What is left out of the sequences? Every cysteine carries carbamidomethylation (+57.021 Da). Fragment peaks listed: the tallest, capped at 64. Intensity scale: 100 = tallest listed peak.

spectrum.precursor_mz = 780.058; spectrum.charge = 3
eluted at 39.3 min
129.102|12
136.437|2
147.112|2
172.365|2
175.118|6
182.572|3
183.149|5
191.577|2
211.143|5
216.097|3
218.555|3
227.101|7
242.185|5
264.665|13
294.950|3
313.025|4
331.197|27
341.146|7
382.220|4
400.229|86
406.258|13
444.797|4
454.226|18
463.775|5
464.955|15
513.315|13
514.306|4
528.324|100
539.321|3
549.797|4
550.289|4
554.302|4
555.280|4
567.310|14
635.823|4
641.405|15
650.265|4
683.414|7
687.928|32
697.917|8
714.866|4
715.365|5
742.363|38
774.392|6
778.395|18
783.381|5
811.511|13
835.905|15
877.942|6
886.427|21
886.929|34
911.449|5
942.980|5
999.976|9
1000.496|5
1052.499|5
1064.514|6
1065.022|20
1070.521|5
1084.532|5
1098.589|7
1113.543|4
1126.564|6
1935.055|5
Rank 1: LPENLTN[+0.9840]GASAGNGDDGLIPQRK
Estimated probability: 80%
Other contenders: LPENLTNGASAGN[+0.9840]GDDGLIPQRK [15%]
The site of the modification is ambiguous.
Neutral mass: 2337.152 Da
Fragment matches for the leading candidate:
- y1, 147.112
- y4, 528.324
- y4^2, 264.665
- y5, 641.405
- y7, 811.511
- y7^2, 406.258
- y8^2, 463.775
- y10, 1098.589
- y10^2, 549.797
- y16^2, 778.395
- y17^2, 835.905
- y18^2, 886.427
- y19^2, 942.980
- y21^2, 1064.514
- y22^3, 742.363
- b2, 211.143
- b4, 454.226
- b5, 567.310
- b7, 783.381
- b9, 911.449
- y1-18, 129.102
- b5-17, 550.289
- a2, 183.149
- int(GAS), 216.097
- int(PE), 227.101
- int(PEN), 341.146
- int(PQR), 382.220
- y18^2 iso1, 886.929

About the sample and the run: Organism: Homo sapiens. Fragmented by HCD.